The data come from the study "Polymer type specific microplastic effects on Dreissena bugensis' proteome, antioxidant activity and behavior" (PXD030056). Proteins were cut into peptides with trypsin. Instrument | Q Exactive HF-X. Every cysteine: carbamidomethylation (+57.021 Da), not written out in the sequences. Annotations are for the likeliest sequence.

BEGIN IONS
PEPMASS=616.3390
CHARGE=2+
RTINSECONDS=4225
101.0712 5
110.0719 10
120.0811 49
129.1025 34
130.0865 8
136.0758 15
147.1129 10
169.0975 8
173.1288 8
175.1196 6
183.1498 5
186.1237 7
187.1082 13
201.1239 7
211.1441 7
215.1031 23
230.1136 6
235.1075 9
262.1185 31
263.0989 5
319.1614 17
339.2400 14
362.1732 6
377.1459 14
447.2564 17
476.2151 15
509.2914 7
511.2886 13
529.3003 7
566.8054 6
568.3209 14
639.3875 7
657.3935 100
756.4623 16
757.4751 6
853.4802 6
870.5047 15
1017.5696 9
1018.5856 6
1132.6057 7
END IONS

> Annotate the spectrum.
mz,ion
120.0811,immonium F
129.1025,y1-H2O
130.0865,y1-NH3
147.1129,y1
183.1498,internal-PL-CO
186.1237,internal-KG
187.1082,a2
211.1441,internal-PL
215.1031,b2
262.1185,internal-FN
319.1614,y3
339.2400,internal-PLK
362.1732,b3
377.1459,internal-DFN
447.2564,y4
476.2151,b4
509.2914,y9++
511.2886,internal-PLKGD
566.8054,y10++
639.3875,y6-H2O
657.3935,y6
756.4623,y7
853.4802,y8-NH3
870.5047,y8
1017.5696,y9
1132.6057,y10

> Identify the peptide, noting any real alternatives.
{"VDFNVPLKGDK": 0.99}

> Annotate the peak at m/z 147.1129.
m/z 147.1129 = y1; the last residue (K), charge 1+.

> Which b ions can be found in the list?
b2, b3 and b4.

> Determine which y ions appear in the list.
y1, y3, y4, y6, y7, y8, y9 and y10.

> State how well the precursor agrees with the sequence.
The error is +2.1 ppm relative to the theoretical m/z of 616.3377.